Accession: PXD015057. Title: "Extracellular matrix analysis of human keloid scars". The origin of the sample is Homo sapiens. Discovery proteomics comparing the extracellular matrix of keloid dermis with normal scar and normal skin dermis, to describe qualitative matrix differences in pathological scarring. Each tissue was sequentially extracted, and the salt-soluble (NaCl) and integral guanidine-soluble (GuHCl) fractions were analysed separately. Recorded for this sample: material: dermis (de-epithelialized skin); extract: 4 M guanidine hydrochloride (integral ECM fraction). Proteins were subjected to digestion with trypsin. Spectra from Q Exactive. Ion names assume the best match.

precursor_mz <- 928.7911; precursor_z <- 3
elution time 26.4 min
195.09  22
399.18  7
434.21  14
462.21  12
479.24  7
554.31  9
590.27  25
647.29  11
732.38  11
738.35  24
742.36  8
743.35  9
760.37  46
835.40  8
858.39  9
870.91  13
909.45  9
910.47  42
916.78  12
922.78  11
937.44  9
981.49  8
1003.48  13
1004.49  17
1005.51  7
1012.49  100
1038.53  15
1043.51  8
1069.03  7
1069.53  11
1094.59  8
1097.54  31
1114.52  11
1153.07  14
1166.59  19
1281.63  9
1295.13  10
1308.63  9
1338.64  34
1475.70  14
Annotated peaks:
y6	554.31
y10	910.47
y12 +GA	1038.53
y13 +Q	1166.59
y14 +D	1281.63
y15 +G	1338.64
y16 +H	1475.70
y16^2+	738.35
y18^2+ +GH	835.40
y19^2+ +A	870.91
y22^2+ +PGI	1004.49
b2 +GH	195.09
b5 +NGL	479.24
b5-17	462.21
b6-17	590.27
b7-17	647.29
b8-17	760.37
prec-18^3+	922.78
Peptide call: GHNGLQGLPGIAGHHGDQGAP[Oxidation]GSVGPAGPR
Chance of being right: 0.35